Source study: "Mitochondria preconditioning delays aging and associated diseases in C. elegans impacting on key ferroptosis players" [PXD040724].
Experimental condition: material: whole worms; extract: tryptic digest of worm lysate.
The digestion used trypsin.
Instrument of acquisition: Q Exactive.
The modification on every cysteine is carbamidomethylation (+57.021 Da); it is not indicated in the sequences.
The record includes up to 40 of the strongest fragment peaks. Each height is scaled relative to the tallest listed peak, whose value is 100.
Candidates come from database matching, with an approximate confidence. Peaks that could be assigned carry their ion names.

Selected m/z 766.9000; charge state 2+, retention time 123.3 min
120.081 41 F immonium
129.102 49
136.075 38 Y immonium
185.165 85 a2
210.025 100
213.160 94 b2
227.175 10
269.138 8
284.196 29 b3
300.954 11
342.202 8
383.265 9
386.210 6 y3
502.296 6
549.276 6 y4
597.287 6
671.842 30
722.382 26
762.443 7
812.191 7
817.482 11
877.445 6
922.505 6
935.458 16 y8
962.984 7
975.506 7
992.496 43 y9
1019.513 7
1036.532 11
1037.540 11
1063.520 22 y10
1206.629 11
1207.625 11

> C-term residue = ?
R, that is, arginine.

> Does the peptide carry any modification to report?
No, there is none to report.

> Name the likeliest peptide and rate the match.
VIAWAGPAAFYPNR (confident, 99%)

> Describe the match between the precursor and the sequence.
Theoretical m/z 766.9041; mass error -5.3 ppm.